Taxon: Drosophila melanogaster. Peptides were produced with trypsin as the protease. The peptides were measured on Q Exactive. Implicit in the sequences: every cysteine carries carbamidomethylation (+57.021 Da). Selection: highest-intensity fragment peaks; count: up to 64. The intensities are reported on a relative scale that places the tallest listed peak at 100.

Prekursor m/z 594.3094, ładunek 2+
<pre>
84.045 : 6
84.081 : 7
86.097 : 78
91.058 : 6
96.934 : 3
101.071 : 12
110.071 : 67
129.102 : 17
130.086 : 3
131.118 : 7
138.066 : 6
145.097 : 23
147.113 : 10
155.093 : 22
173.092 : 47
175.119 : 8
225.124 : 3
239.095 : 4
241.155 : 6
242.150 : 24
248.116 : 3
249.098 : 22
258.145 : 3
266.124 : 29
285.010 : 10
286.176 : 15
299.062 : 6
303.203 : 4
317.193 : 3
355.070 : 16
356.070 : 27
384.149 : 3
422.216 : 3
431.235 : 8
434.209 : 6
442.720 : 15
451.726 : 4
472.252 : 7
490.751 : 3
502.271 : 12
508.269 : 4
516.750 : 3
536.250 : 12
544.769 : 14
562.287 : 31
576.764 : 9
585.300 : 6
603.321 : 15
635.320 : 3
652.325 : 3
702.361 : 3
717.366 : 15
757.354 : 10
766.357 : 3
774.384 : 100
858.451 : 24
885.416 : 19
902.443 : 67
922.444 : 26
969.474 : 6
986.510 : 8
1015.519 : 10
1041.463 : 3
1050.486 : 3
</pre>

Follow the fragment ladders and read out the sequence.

Precursor record: m/z 594.3094 | charge 2+ | neutral mass 1186.604 Da.

y ladder, starting at 19.018 for water plus a proton, read from the C-terminus:
y1 175.119: +156.101 = R
y3 317.193: +142.074 = tentatively A + A
y4 431.235: +114.042 = N
y5 502.271: +71.036 = A
y6 603.321: +101.050 = T
y7 717.366: +114.045 = N
y8 774.384: +57.018 = G
y9 902.443: +128.059 = Q
y10 1015.519: +113.076 = L/I
Step from the final y ion to the whole peptide (MH+): 172.09 = perhaps A + T (order unknown)

The b series goes from the N-terminus, and its starting value is a proton (1.007):
b2 173.092: +172.085 = perhaps A + T (order unknown)
b3 286.176: +113.084 = L/I
b? 585.300: +299.124 = a gap, left open

That gives <gap 172.085>LQGNTAN<gap 142.074>R; these steps do not settle the rest. Each L may be isoleucine.

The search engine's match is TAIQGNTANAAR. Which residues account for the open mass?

TA weighs 172.085, for the gap of 172.085.
AA weighs 142.074, for the gap of 142.074.
The peptide's calculated mass is 1186.605 Da.

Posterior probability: 0.99
Fragment ions: 84.045 -> immonium Q-NH3; 86.097 -> immonium L/I; 101.071 -> immonium Q; 145.097 -> a(2); 173.092 -> b(2); 175.119 -> y(1); 242.150 -> internal IQ; 286.176 -> b(3); 317.193 -> y(3); 431.235 -> y(4); 442.720 -> y(9)-H2O²⁺; 451.726 -> y(9)²⁺; 502.271 -> y(5); 508.269 -> y(10)²⁺; 585.300 -> b(6); 603.321 -> y(6); 717.366 -> y(7); 757.354 -> y(8)-NH3; 774.384 -> y(8); 885.416 -> y(9)-NH3; 902.443 -> y(9); 1015.519 -> y(10)